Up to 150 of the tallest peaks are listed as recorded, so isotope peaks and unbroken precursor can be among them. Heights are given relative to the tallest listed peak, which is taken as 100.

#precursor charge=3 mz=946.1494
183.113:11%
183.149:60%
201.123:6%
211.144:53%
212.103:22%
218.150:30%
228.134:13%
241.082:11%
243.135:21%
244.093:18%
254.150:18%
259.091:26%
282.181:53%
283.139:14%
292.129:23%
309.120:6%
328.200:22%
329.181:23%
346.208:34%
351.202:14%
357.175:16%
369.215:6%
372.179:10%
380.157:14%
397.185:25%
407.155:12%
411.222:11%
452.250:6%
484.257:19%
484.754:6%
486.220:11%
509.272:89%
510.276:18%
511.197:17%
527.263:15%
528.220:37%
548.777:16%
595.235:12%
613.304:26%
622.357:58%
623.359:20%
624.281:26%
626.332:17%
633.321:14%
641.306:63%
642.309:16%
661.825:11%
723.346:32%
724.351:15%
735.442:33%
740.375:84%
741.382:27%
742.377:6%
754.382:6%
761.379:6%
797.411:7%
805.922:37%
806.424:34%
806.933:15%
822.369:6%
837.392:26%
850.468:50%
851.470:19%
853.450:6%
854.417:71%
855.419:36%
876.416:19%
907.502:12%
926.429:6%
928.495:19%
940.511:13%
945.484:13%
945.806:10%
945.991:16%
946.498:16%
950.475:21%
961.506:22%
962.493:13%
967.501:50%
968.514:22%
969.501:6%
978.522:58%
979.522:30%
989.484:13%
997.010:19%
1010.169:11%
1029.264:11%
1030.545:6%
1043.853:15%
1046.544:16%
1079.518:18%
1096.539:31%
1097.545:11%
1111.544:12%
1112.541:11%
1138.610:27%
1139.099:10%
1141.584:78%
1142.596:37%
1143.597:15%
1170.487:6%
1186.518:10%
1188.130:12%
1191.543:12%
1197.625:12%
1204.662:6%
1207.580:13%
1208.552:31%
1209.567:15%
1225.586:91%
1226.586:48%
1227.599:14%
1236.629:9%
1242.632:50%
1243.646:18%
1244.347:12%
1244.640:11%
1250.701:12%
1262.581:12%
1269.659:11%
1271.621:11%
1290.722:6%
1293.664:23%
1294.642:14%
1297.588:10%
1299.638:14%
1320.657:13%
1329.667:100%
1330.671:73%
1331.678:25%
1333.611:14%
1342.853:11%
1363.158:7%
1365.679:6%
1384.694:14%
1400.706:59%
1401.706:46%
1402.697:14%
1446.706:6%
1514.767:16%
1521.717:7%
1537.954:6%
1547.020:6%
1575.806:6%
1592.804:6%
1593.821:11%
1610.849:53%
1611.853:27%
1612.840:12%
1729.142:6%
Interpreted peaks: 218.150 (y(2) +AK) | 346.208 (y(3) +Q) | 509.272 (y(4) +Y) | 622.357 (y(5) +L) | 735.442 (y(6) +I) | 850.468 (y(7) +D) | 978.522 (y(8) +Q) | 1141.584 (y(9) +Y) | 1242.632 (y(10) +T) | 1329.667 (y(11) +S) | 1400.706 (y(12) +A) | 1610.849 (y(14) +PL) | 805.922 (y(14) 2+) | 212.103 (b(2) +NP) | 397.185 (b(4) +NA) | 528.220 (b(5) +M) | 641.306 (b(6) +L) | 740.375 (b(7) +V) | 854.417 (b(8) +N) | 967.501 (b(9) +L) | 1096.539 (b(10) +E) | 1225.586 (b(11) +E) | 201.123 (y(2)-NH3) | 329.181 (y(3)-NH3) | 961.506 (y(8)-NH3) | 613.304 (y(10)-NH3 2+) | 797.411 (y(14)-NH3 2+) | 309.120 (b(3)-NH3) | 380.157 (b(4)-NH3) | 511.197 (b(5)-NH3) | 624.281 (b(6)-NH3) | 723.346 (b(7)-NH3) | 837.392 (b(8)-NH3) | 950.475 (b(9)-NH3) | 1079.518 (b(10)-NH3) | 1207.580 (b(11)-H2O) | 1208.552 (b(11)-NH3) | 945.806 (precursor 3+) | 183.149 (PL-CO internal) | 211.144 (PL internal) | 228.134 (NL internal) | 241.082 (EE-H2O internal) | 243.135 (LE internal) | 244.093 (QD internal) | 259.091 (EE internal) | 282.181 (PLA internal) | 283.139 (PNA internal) | 292.129 (YQ internal) | 357.175 (NLE internal) | 369.215 (PLAS internal) | 372.179 (LEE internal) | 407.155 (YQD internal) | 411.222 (EPLA internal) | 486.220 (NLEE internal) | 527.263 (PNAML internal) | 626.332 (PNAMLV internal) | 633.321 (PLASTY internal) | 510.276 (y(4) 13C) | 623.359 (y(5) 13C) | 642.309 (b(6) 13C) | 724.351 (b(7)-NH3 13C) | 741.382 (b(7) 13C) | 806.424 (y(14) 2+ 13C) | 806.933 (y(14) 2+ 13C2) | 851.470 (y(7) 13C) | 855.419 (b(8) 13C) | 979.522 (y(8) 13C) | 1097.545 (b(10) 13C) | 1142.596 (y(9) 13C) | 1143.597 (y(9) 13C2) | 1226.586 (b(11) 13C) | 1227.599 (b(11) 13C2) | 1243.646 (y(10) 13C) | 1244.640 (y(10) 13C2) | 1330.671 (y(11) 13C) | 1331.678 (y(11) 13C2) | 1401.706 (y(12) 13C) | 1611.853 (y(14) 13C)
Likeliest peptide: NPNAMLVNLEEPLASTYQDILYQAK via the M+1 peak - 90%
Theoretical neutral mass: 2834.4160 Da; Matched intensity: 75%; Protein match: Ras GTPase-activating-like protein IQGAP1 (IQGAP1, P46940)

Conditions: The specimen is from Homo sapiens. Sample details: material: cell lysate tryptic digest; method: 1D RP UHPLC-MS/MS, 240 min gradient. Peptides were generated by digestion with trypsin. The spectra were recorded with HCD fragmentation.